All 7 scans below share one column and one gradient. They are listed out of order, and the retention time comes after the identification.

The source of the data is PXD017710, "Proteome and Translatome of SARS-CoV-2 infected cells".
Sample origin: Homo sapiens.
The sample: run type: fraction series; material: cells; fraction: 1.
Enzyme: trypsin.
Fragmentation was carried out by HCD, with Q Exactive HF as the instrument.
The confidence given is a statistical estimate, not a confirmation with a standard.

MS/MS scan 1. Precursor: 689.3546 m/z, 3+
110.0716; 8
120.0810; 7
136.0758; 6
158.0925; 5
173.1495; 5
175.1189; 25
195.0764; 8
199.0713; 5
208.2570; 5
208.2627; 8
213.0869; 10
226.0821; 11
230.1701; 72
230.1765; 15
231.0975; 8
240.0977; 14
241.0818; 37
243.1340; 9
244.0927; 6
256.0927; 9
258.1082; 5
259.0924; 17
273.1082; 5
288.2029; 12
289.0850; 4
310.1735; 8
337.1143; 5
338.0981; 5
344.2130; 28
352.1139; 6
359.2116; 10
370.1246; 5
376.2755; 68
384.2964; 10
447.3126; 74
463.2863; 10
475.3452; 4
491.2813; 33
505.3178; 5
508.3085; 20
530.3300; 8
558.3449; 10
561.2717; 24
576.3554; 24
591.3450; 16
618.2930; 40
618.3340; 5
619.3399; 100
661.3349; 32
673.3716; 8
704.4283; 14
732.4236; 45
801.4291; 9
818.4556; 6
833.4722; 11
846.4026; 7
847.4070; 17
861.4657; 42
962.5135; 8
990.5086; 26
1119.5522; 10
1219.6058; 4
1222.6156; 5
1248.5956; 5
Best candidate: (tmt)-NFQLEEEEQNEAK(tmt) [high, 99%]
Annotated peaks: imm. F 120.0810 | internal-NE-H2O 226.0821 | tag ion 230.1701 | internal-EE-CO 231.0975 | internal-EQ-H2O 240.0977 | internal-EE-H2O 241.0818 | internal-LE 243.1340 | internal-NE 244.0927 | internal-EQ 258.1082 | internal-EE 259.0924 | b1 344.2130 | y1 376.2755 | y2 447.3126 | a2 463.2863 | b2 491.2813 | y3-H2O 558.3449 | y3 576.3554 | a3 591.3450 | b3 619.3399 | y4-NH3 673.3716 | a4 704.4283 | b4 732.4236 | y5-NH3 801.4291 | y5 818.4556 | a5 833.4722 | b5 861.4657 | a6 962.5135 | b6 990.5086 | b7 1119.5522 | b8 1248.5956
Eluted at 58.1 min

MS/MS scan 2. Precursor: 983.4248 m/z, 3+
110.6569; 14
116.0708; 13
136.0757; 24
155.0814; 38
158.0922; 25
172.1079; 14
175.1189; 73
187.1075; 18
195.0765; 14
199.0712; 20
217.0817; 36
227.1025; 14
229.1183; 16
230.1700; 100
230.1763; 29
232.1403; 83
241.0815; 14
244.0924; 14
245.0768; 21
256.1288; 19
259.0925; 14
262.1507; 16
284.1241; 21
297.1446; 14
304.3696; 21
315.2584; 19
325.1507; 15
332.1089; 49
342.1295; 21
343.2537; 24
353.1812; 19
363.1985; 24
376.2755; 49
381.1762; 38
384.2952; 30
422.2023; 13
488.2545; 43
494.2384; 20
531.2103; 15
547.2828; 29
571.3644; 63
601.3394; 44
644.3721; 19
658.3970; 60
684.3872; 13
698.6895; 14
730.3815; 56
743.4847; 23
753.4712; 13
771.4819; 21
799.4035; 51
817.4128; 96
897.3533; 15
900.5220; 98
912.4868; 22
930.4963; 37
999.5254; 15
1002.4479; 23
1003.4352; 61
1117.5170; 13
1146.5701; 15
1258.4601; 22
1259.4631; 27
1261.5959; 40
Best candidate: (tmt)-EELESISEDVQAMSNC(cam)C(cam)QDMTSR [high, 99%]
Annotated peaks: y1-NH3 158.0922 | y1 175.1189 | tag ion 230.1700 | y2 262.1507 | internal-SED 332.1089 | y3 363.1985 | b2 488.2545 | y4 494.2384 | b3 601.3394 | b4 730.3815 | b5-H2O 799.4035 | b5 817.4128 | y7 897.3533 | b6-H2O 912.4868 | b6 930.4963 | b7-H2O 999.5254 | b8 1146.5701 | y10 1258.4601 | y10 isotope 1259.4631 | b9 1261.5959
Eluted at 109.3 min

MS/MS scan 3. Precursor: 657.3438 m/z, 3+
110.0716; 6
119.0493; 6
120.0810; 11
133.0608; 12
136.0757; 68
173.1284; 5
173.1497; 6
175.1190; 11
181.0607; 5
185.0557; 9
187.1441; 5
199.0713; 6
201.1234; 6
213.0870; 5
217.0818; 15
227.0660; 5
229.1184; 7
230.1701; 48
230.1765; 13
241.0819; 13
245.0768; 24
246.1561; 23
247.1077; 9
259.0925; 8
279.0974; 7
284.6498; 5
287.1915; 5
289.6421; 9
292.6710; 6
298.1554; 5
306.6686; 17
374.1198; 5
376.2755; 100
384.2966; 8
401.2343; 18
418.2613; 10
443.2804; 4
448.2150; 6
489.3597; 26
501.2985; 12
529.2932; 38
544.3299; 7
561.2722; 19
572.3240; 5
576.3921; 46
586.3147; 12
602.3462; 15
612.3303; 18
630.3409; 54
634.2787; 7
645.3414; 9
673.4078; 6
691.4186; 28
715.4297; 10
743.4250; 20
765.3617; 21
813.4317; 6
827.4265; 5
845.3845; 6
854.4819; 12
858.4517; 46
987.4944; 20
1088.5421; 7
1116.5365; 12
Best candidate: (tmt)-GNQTIDEEYDSIK(tmt) [high, 99%]
Annotated peaks: imm. Y 136.0757 | internal-SI-CO 173.1284 | internal-SI 201.1234 | internal-DE-CO 217.0818 | internal-DE-H2O 227.0660 | internal-ID 229.1184 | tag ion 230.1701 | internal-EE-H2O 241.0819 | internal-DE 245.0768 | internal-EE 259.0925 | internal-YD 279.0974 | b1 287.1915 | internal-DEE 374.1198 | y1 376.2755 | b2 401.2343 | y2 489.3597 | a3 501.2985 | b3 529.2932 | y3 576.3921 | a4 602.3462 | b4-H2O 612.3303 | b4 630.3409 | y4-H2O 673.4078 | y4 691.4186 | a5 715.4297 | b5 743.4250 | y5 854.4819 | b6 858.4517 | b7 987.4944 | a8 1088.5421 | b8 1116.5365
Likely co-fragmented peptide: (tmt)-SEDFGVNEDLADSDAR [z=3] - y1 175.1190 | y2 246.1561 | y4 448.2150 | b3 561.2722 | y6 634.2787 | b5 765.3617
Eluted at 62.9 min

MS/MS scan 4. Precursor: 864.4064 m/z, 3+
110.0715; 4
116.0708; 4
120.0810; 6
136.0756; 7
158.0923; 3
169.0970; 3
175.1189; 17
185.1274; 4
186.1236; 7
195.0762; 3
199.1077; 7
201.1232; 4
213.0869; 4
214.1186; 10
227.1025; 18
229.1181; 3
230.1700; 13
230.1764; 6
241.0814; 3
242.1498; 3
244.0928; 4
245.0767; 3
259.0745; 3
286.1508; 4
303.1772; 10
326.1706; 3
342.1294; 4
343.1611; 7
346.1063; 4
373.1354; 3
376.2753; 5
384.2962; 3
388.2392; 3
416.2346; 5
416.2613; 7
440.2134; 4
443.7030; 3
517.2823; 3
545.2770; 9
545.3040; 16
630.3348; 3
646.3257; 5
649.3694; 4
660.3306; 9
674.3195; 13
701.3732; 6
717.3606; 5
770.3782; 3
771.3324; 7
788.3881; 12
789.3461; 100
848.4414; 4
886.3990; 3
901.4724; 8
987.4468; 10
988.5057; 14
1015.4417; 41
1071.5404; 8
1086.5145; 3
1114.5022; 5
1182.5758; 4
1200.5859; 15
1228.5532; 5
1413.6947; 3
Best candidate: (tmt)-GEEEDPEVNVEM(ox)SLQDEIQR [high, 99%]
Annotated peaks: y1-NH3 158.0923 | y1 175.1189 | internal-VN-CO 186.1236 | internal-PE-CO 199.1077 | internal-SL 201.1232 | internal-DP 213.0869 | internal-VN 214.1186 | internal-PE 227.1025 | internal-EV 229.1181 | tag ion 230.1700 | internal-LQ 242.1498 | internal-QD 244.0928 | internal-ED 245.0767 | y2-NH3 286.1508 | y2 303.1772 | internal-PEV 326.1706 | internal-EDP 342.1294 | internal-EVN 343.1611 | internal-QDE 373.1354 | a2 388.2392 | b2 416.2346 | y3 416.2613 | internal-PEVN 440.2134 | a3 517.2823 | b3 545.2770 | y4 545.3040 | a4 646.3257 | y5 660.3306 | b4 674.3195 | y6-H2O 770.3782 | b5-H2O 771.3324 | y6 788.3881 | b5 789.3461 | b6 886.3990 | y7 901.4724 | a7 987.4468 | y8 988.5057 | b7 1015.4417 | y9-CH4SO 1071.5404 | a8 1086.5145 | b8 1114.5022 | y10-CH4SO 1200.5859 | b9 1228.5532 | y12-CH4SO 1413.6947
Eluted at 91.0 min

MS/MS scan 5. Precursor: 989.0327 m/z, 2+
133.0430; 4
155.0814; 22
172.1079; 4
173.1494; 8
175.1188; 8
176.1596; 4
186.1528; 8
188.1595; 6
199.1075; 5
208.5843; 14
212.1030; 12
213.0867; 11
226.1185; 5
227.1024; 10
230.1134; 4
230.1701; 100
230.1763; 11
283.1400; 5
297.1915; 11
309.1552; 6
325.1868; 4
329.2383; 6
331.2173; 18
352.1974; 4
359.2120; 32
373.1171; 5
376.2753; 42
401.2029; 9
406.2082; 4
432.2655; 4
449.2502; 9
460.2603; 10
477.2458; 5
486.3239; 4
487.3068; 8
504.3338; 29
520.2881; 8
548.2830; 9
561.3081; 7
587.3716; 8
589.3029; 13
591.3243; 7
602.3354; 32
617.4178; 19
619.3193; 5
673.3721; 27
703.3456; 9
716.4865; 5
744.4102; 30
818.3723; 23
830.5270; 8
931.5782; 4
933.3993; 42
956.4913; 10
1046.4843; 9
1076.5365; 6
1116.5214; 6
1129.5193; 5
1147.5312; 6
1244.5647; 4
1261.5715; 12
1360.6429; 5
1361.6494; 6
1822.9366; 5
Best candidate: (tmt)-ETENDDLTNVIQK(tmt) [high, 99%]
Annotated peaks: tag ion 230.1701 | a1 331.2173 | b1 359.2120 | y1 376.2753 | a2 432.2655 | b2 460.2603 | y2-H2O 486.3239 | y2-NH3 487.3068 | y2 504.3338 | a3 561.3081 | b3 589.3029 | y3 617.4178 | b4 703.3456 | y4 716.4865 | b5 818.3723 | y5 830.5270 | y6 931.5782 | b6 933.3993 | b7 1046.4843 | b8-H2O 1129.5193 | b8 1147.5312 | b9 1261.5715 | b10 1360.6429 | b10 isotope 1361.6494
Eluted at 72.0 min

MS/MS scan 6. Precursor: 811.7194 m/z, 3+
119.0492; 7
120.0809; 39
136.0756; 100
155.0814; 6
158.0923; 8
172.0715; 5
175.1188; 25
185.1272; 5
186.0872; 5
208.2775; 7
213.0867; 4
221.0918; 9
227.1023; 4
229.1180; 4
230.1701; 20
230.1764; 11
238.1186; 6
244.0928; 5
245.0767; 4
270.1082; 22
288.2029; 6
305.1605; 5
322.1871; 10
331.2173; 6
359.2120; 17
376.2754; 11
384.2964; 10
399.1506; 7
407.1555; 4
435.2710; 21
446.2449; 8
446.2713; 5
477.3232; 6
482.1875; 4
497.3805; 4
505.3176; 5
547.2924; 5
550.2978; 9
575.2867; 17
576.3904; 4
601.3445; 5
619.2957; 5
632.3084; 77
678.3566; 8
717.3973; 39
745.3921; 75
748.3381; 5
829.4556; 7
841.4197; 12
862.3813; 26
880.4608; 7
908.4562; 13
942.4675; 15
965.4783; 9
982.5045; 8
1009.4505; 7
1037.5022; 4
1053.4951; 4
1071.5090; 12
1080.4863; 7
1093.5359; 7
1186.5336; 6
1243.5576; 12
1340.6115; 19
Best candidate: (tmt)-ESEGLYGQPGDETYQDIFR [high, 99%]
Annotated peaks: imm. F 120.0809 | imm. Y 136.0756 | internal-PG 155.0814 | y1-NH3 158.0923 | y1 175.1188 | internal-GQ 186.0872 | internal-YG 221.0918 | internal-DI 229.1180 | tag ion 230.1701 | internal-QD 244.0928 | internal-DE 245.0767 | internal-PGD 270.1082 | y2-NH3 305.1605 | y2 322.1871 | a1 331.2173 | b1 359.2120 | internal-PGDE 399.1506 | internal-YQD 407.1555 | y3 435.2710 | b2 446.2449 | a3 547.2924 | y4 550.2978 | b3 575.2867 | b4 632.3084 | y5 678.3566 | a5 717.3973 | b5 745.3921 | y6 841.4197 | a6 880.4608 | b6 908.4562 | y7 942.4675 | b7 965.4783 | y8-H2O 1053.4951 | y8 1071.5090 | b8 1093.5359 | y9 1186.5336 | y10 1243.5576 | y11 1340.6115
Eluted at 95.4 min

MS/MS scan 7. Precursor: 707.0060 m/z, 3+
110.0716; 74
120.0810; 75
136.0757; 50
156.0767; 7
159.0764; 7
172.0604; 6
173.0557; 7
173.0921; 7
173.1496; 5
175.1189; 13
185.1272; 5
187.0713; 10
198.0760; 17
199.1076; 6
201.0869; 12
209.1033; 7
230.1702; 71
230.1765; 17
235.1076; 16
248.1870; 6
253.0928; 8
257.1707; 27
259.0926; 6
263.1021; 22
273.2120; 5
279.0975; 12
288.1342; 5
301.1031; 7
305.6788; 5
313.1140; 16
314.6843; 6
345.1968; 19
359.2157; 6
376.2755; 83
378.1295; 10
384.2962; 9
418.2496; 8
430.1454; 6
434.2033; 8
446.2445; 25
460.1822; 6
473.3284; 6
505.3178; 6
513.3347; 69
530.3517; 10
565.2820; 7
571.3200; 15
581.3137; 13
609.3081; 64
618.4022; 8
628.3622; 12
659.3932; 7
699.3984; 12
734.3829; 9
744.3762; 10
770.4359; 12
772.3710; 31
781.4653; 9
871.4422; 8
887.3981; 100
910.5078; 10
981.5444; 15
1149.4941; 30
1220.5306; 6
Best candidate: (tmt)-DTYYDFDAEAADHK(tmt) [high, 99%]
Annotated peaks: imm. H 110.0716 | imm. F 120.0810 | imm. Y 136.0757 | internal-DA-CO 159.0764 | internal-AE-CO 173.0921 | internal-DA 187.0713 | internal-AE 201.0869 | tag ion 230.1702 | internal-DF-CO 235.1076 | internal-DH 253.0928 | y2++ 257.1707 | internal-DF 263.1021 | internal-YD 279.0975 | y3-H2O++ 305.6788 | y3++ 314.6843 | b1 345.1968 | y1 376.2755 | internal-DFD 378.1295 | a2 418.2496 | b2 446.2445 | y2 513.3347 | a3 581.3137 | b3 609.3081 | y3 628.3622 | y4 699.3984 | a4 744.3762 | y5 770.4359 | b4 772.3710 | b5 887.3981 | b7 1149.4941 | b8 1220.5306
Eluted at 62.6 min